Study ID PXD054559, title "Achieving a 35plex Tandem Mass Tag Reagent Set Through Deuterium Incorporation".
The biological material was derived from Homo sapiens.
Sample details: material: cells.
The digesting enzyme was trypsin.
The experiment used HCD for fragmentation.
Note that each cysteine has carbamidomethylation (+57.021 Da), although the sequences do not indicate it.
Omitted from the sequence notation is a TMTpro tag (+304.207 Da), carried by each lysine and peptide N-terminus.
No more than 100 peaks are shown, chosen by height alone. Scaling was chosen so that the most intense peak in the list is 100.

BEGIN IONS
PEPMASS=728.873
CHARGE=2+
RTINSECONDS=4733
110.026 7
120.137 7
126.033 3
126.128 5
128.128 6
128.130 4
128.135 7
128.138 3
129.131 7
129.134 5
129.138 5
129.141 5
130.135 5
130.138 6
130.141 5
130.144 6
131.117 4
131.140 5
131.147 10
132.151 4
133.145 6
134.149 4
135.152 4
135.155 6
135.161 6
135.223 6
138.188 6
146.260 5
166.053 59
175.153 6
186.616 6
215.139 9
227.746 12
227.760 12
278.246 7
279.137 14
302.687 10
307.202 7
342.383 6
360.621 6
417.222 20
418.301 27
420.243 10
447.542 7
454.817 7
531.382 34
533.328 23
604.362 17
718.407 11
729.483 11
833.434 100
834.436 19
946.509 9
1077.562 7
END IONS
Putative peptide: DLANDIMTLM[+15.9949] [secure, 99%]
PTMs: oxidation on M10 | Chemical formula: C55[13C]7H106N12[15N]2O21S2 | Cleavages seen: 9 of 9 | Order not shown by the fragments: none
Assigned peaks: 833.434 [b5], 166.053 [y1], 533.328 [b2], 834.436 [b5 isotope], 604.362 [b3], 279.137 [y2], 718.407 [b4], 420.243 [b1], 131.147 [reporter], 946.509 [b6], 215.139 [y2-CH4SO], 1077.562 [b7], 129.131 [reporter], 128.135 [reporter], 133.145 [reporter], 128.128 [reporter], 135.155 [reporter], 130.144 [reporter], 130.138 [reporter], 135.161 [reporter], 129.138 [reporter], 131.140 [reporter], 129.141 [reporter], 126.128 [reporter], 130.141 [reporter], 130.135 [reporter], 129.134 [reporter], 128.130 [reporter], 134.149 [reporter], 135.152 [reporter], 132.151 [reporter], 128.138 [reporter]